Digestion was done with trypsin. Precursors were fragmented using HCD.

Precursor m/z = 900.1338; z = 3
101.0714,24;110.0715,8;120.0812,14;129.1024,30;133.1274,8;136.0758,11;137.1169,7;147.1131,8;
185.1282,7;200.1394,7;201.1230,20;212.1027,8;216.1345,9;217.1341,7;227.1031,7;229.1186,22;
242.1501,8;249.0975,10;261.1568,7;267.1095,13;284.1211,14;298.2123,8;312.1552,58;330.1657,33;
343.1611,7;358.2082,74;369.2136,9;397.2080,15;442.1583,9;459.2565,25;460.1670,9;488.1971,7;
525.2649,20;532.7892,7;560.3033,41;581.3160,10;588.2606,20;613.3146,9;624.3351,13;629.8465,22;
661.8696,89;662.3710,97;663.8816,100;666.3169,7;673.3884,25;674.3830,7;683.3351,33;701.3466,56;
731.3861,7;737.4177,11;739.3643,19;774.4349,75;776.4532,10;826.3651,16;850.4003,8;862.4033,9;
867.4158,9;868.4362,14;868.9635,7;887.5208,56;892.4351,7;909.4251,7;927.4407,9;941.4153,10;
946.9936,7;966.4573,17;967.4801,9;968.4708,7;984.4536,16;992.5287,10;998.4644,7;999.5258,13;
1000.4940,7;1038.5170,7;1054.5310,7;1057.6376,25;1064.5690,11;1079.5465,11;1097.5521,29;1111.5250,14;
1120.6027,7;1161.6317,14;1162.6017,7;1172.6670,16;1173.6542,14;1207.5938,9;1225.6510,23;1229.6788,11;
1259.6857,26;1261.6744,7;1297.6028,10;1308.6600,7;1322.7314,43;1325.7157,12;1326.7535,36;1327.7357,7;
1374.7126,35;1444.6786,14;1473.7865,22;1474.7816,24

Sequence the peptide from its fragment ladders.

In neutral form, the 3+ precursor at m/z 900.1338 has a mass of 2697.380 Da.

With water plus a proton (19.018) as the starting point, the y ladder from the C-terminus reads:
y1 147.1131: +128.0953 = K
y2 261.1568: +114.0437 = N
y3 358.2082: +97.0514 = P
y4 459.2565: +101.0483 = T
y5 560.3033: +101.0468 = T
y6 673.3884: +113.0851 = L/I
y7 774.4349: +101.0465 = T
y8 887.5208: +113.0859 = L/I
y10 1057.6376: +170.1168 = perhaps A + V, or G + L/I (order unknown)
y11 1172.6670: +115.0294 = D
y12 1259.6857: +87.0187 = S
y13 1374.7126: +115.0269 = D
y14 1473.7865: +99.0739 = V
Difference between MH+ and the last y ion: 1224.60 = unidentified residues

b ions read from the N-terminal end; the starting point is a proton (1.007):
b ion 460.1670: +459.1597 = unidentified residues
b ion 588.2606: +128.0936 = K
b ion 701.3466: +113.0860 = L/I
b ion 927.4407: +226.0941 = perhaps E + P (order unknown)
b ion 984.4536: +57.0129 = G
b ion 1097.5521: +113.0985 = L/I

Given the precursor mass, the b ion at 1097.5521 and the y ion at 1473.7865 break bonds that are 128.06 apart: Q

Combined: [gap 459.1597]KL[gap 226.0941]GLQVDSD[gap 170.1168]LTLTTPNK. These steps give only the mass of each gap. L stands for leucine or isoleucine, which have the same mass.

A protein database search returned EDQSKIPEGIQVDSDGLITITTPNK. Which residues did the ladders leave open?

EDQS accounts for the 459.1597 gap (calc. 459.160).
PE accounts for the 226.0941 gap (calc. 226.095).
GL accounts for the 170.1168 gap (calc. 170.106).
Whole peptide: calculated 2697.371 Da, measured 2697.380.

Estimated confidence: very strong, 99%
Assignments: 101.0714 [Q immonium] | 129.1024 [y1-H2O] | 147.1131 [y1] | 261.1568 [y2] | 343.1611 [internal QVD] | 358.2082 [y3] | 397.2080 [internal IPEG] | 442.1583 [b4-H2O] | 459.2565 [y4] | 460.1670 [b4] | 525.2649 [internal PEGIQ] | 560.3033 [y5] | 588.2606 [b5] | 613.3146 [b11(2+)] | 624.3351 [internal PEGIQV] | 673.3884 [y6] | 683.3351 [b6-H2O] | 701.3466 [b6] | 774.4349 [y7] | 887.5208 [y8] | 909.4251 [b8-H2O] | 927.4407 [b8] | 966.4573 [b9-H2O] | 984.4536 [b9] | 999.5258 [y19(2+)] | 1057.6376 [y10] | 1079.5465 [b10-H2O] | 1097.5521 [b10] | 1172.6670 [y11] | 1207.5938 [b11-H2O] | 1259.6857 [y12] | 1374.7126 [y13] | 1473.7865 [y14] | 1474.7816 [y14 iso1]